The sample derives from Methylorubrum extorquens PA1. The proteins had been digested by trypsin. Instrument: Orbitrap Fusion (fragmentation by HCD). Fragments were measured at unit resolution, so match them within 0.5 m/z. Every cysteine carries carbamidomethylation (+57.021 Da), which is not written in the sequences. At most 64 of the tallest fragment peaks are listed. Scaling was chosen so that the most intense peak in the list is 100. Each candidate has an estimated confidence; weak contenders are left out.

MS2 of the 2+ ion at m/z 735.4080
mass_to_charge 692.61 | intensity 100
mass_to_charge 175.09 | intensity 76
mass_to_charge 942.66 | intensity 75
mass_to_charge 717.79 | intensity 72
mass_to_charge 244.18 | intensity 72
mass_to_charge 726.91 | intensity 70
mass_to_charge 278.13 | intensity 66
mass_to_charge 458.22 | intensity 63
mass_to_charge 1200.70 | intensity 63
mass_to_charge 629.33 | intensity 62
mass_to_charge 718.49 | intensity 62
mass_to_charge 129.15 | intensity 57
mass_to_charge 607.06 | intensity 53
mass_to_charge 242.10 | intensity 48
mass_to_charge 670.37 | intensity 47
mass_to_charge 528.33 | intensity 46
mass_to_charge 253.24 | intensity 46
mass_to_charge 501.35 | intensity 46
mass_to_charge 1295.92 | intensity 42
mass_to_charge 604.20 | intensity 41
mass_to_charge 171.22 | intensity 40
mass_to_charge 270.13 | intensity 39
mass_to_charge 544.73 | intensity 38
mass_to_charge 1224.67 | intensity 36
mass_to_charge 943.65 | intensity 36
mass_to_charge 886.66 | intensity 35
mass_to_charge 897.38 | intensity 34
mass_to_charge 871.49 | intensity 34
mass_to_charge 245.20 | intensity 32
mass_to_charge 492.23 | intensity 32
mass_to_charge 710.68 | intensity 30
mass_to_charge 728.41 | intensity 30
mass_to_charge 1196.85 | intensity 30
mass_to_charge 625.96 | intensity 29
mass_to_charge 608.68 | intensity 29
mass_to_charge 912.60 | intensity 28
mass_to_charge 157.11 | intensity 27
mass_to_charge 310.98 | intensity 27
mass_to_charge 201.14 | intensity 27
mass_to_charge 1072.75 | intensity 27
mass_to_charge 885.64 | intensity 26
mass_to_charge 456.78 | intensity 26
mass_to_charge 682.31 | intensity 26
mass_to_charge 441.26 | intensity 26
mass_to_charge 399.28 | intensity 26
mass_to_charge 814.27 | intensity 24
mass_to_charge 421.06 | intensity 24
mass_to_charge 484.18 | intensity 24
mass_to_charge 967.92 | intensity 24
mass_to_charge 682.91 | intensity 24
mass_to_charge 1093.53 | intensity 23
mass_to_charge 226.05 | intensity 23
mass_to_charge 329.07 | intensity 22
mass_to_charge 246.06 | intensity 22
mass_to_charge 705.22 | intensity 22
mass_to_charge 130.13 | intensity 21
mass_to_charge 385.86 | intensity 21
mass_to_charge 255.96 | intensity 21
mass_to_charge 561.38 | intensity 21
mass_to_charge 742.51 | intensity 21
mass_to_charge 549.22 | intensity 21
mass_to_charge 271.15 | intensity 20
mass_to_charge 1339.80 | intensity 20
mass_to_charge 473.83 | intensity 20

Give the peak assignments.
175.09 y1; 629.33 y6; 742.51 y7; 871.49 y8; 942.66 y9; 1200.70 y11; 270.13 b2; 399.28 b3; 528.33 b4; 728.41 b6; 912.60 b8; 456.78 b8++; 1224.67 b11; 1295.92 b12; 157.11 y1-H2O; 1339.80 y12-NH3; 253.24 b2-NH3; 1093.53 b10-H2O; 242.10 a2; 943.65 y9 isotope

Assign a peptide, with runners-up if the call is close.
LREEAELAAQLAR
Certainty: 0.99